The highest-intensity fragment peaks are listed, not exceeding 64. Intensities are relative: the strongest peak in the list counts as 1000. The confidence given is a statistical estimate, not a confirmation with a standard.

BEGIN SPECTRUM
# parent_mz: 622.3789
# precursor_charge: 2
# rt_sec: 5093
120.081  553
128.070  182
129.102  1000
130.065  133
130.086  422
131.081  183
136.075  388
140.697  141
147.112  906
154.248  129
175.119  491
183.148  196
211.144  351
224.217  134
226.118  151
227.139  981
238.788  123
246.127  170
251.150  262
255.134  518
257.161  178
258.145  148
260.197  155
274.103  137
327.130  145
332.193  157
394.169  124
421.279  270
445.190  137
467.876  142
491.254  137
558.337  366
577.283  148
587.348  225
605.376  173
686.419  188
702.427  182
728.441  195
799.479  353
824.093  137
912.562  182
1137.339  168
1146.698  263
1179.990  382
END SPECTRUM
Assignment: PPLLHVAALGQK
Match confidence: good, 95%
Also possible: none
Modifications: none | Formula: C58H98N16O14 | Calculated monoisotopic mass: 1242.7448 Da | Bonds covered: 8 of 11 | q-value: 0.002 | Protein: Cell cycle and apoptosis regulator protein 2 (CCAR2, Q8N163) | Residues: 127-138 | Protein's organism: Homo sapiens
Marked peaks:
129.102 y1-H2O
130.086 y1-NH3
147.112 y1
257.161 y2-H2O
258.145 y2-NH3
332.193 y3
421.279 b4
558.337 b5
587.348 y6
686.419 y7
728.441 b7
799.479 b8
912.562 b9
1146.698 y11

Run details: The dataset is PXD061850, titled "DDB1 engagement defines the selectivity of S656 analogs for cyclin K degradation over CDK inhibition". The sample was obtained from Homo sapiens. Sample details: strain: OCI-AML5; material: cells. Protease: trypsin. The spectra come from Q Exactive HF, and fragmentation was by HCD.